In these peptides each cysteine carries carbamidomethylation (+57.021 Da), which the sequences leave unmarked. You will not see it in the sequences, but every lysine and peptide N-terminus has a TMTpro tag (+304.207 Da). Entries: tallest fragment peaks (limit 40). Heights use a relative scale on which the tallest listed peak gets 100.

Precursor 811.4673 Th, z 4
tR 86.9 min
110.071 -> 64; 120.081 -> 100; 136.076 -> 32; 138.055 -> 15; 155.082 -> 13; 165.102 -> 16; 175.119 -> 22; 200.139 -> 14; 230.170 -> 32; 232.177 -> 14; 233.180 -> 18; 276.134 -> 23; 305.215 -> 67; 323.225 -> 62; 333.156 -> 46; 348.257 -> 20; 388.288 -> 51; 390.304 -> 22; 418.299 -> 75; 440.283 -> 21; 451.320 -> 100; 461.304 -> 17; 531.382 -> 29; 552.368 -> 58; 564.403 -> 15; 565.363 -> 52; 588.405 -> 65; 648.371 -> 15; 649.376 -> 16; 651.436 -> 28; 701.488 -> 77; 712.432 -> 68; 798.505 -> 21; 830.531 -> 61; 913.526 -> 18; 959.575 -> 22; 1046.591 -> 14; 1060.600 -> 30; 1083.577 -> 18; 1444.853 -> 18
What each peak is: y1 +K at 451.320, y2 +N at 565.363, y3 +F at 712.432, b1 +I at 418.299, b2 +I at 531.382, b3 +G at 588.405, b4 +I at 701.488, b5 +E at 830.531, b6 +E at 959.575, a1 at 390.304, internal GP at 155.082, imm. F at 120.081, intact tag at 305.215
Possible identities:
1. IIGIEESEDSQLKGPVNIFNK, about even, 50%
2. ILGIEESEDSQLKGPVNIFNK, about even, 50%
These differ only by I and L, which have the same mass.

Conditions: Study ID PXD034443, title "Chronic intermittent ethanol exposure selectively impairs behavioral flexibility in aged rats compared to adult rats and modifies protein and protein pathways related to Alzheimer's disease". Sample from Rattus norvegicus. Conditions of this sample: material: hippocampus; time: aged (70 weeks old at start); tmt mix: ethanol gavage and water gavage rats; fraction: 10. Protease: trypsin. Instrument for these spectra: Q Exactive HF.